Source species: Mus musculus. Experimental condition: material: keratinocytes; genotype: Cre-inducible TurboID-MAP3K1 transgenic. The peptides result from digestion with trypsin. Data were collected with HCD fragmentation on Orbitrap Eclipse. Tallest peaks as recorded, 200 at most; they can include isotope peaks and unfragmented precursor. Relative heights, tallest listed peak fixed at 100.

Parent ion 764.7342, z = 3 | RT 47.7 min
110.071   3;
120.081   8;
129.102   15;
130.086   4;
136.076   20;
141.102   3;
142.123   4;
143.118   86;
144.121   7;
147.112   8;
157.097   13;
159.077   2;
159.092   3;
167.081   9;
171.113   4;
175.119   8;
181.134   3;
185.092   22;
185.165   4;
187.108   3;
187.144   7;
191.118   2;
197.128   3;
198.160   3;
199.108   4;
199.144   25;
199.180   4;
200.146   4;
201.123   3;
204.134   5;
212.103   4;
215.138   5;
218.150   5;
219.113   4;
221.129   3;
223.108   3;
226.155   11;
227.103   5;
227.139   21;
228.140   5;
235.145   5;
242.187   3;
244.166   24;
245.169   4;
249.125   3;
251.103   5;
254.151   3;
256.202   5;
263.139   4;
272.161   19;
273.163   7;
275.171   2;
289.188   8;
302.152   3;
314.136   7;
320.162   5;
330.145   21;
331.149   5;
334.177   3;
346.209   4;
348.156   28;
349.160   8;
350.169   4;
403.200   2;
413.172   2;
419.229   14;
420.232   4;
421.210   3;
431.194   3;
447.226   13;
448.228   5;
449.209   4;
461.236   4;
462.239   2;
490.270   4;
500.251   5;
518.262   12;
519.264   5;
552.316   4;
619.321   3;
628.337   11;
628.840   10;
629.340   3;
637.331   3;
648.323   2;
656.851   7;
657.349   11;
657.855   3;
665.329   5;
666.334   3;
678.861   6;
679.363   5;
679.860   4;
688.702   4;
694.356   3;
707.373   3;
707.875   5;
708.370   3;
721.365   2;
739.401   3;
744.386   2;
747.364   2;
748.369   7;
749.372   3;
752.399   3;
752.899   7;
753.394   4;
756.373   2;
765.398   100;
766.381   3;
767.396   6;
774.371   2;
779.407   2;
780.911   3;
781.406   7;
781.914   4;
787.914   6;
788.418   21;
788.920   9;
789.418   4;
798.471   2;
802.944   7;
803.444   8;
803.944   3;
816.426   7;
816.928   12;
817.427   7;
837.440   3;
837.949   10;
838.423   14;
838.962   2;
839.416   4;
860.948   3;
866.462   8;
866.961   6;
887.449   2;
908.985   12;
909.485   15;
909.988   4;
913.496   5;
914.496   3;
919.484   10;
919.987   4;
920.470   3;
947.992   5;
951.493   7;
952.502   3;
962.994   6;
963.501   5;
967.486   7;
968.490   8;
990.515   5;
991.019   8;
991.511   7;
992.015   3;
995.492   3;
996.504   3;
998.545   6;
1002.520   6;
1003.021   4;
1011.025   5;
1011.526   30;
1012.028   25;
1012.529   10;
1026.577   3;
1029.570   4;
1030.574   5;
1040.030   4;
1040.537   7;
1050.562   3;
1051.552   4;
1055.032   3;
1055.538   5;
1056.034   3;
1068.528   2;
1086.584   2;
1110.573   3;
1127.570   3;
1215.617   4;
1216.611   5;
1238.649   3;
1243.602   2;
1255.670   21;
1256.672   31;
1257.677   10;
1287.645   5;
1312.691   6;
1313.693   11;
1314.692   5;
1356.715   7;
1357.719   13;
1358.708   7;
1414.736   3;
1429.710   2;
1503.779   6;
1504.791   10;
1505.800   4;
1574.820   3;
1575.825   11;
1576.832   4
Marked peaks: 147.112 -> y1; 218.150 -> y2; 289.188 -> y3; 461.236 -> y5; 1029.570 -> y10; 1255.670 -> y12; 628.337 -> y12(2+); 1356.715 -> y13; 678.861 -> y13(2+); 1503.779 -> y14; 752.399 -> y14(2+); 1574.820 -> y15; 787.914 -> y15(2+); 837.440 -> y16(2+); 1011.025 -> y19(2+); 171.113 -> b1; 272.161 -> b2; 129.102 -> y1-H2O; 130.086 -> y1-NH3; 201.123 -> y2-NH3; 1238.649 -> y12-NH3; 779.407 -> y15-NH3(2+); 254.151 -> b2-H2O; 143.118 -> a1; 244.166 -> a2; 302.152 -> internal AFT-H2O; 320.162 -> internal AFT; 330.145 -> internal PSY-H2O; 334.177 -> internal YVA; 348.156 -> internal PSY; 350.169 -> internal SYV; 419.229 -> internal VAFT; 421.210 -> internal SYVA; 447.226 -> internal PSYV; 518.262 -> internal PSYVA; 665.329 -> internal PSYVAF; 120.081 -> immonium F; 136.076 -> immonium Y; 144.121 -> a1 13C; 245.169 -> a2 13C; 273.163 -> b2 13C; 331.149 -> internal PSY-H2O 13C; 349.160 -> internal PSY 13C; 420.232 -> internal VAFT 13C; 448.228 -> internal PSYV 13C; 462.239 -> y5 13C; 519.264 -> internal PSYVA 13C; 628.840 -> y12(2+) 13C; 629.340 -> y12(2+) 13C2; 666.334 -> internal PSYVAF 13C; 679.363 -> y13(2+) 13C; 679.860 -> y13(2+) 13C2; 1030.574 -> y10 13C; 1256.672 -> y12 13C; 1257.677 -> y12 13C2
Assignment: [Carbamidomethyl]-ITPSYVAFTPEGERLIGDAAK
Posterior probability: 0.70
Neutral mass: 2291.181 Da